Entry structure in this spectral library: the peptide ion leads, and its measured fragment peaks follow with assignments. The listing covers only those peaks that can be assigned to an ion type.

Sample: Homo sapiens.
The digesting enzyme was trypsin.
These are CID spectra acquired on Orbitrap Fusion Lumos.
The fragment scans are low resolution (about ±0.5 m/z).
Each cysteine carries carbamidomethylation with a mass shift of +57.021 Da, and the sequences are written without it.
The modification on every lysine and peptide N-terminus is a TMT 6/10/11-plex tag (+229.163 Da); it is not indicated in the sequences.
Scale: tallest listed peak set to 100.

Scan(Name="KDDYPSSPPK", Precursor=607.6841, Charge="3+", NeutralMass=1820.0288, ms2={285.7: (6, "y3²⁺"), 351.8: (14, "b2²⁺"), 376.3: (9, "y1"), 409.3: (100, "b3²⁺"), 473.4: (13, "y2"), 490.9: (23, "b4²⁺"), 539.4: (8, "b5²⁺"), 570.4: (25, "y3"), 571.4: (6, "y3 13C"), 573.8: (3, "b6-H2O²⁺"), 582.9: (10, "b6²⁺"), 601.7: (6, "precursor-H2O³⁺"), 617.5: (9, "b7-H2O²⁺"), 626.4: (14, "b7²⁺"), 657.5: (8, "y4"), 665.9: (3, "b8-H2O²⁺"), 744.5: (5, "y5"), 817.5: (6, "b3"), 823.6: (4, "y6-H2O"), 841.6: (15, "y6"), 980.6: (7, "b4"), 1004.6: (22, "y7"), 1005.6: (3, "y7 13C"), 1119.6: (3, "y8"), 1251.7: (3, "b7")})
Assignment confidence: 99%

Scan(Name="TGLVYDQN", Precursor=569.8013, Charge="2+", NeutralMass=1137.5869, ms2={243.2: (3, "y2-H2O"), 244.1: (12, "y2-NH3"), 261.1: (5, "y2"), 359.2: (11, "y3-NH3"), 376.2: (20, "y3"), 501.4: (16, "b3"), 521.2: (8, "y4-H2O"), 522.2: (13, "y4-NH3"), 539.4: (51, "y4"), 561.0: (31, "precursor-H2O²⁺"), 600.4: (100, "b4"), 638.3: (10, "y5"), 763.5: (63, "b5"), 878.5: (20, "b6"), 1006.6: (45, "b7")})
Assignment confidence: 99%

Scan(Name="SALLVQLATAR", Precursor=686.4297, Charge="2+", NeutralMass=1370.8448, ms2={317.3: (24, "b1"), 360.3: (11, "a2"), 388.3: (40, "b2"), 418.3: (11, "y4"), 473.4: (14, "a3"), 501.4: (73, "b3"), 531.5: (16, "y5"), 614.5: (100, "b4"), 659.4: (36, "y6"), 677.6: (69, "precursor-H2O²⁺"), 713.5: (54, "b5"), 758.5: (64, "y7"), 841.6: (87, "b6"), 871.6: (75, "y8"), 954.7: (36, "b7"), 984.7: (50, "y9"), 1025.7: (34, "b8"), 1055.7: (47, "y10"), 1126.8: (16, "b9"), 1179.7: (15, "b10-H2O")})
Assignment confidence: 99%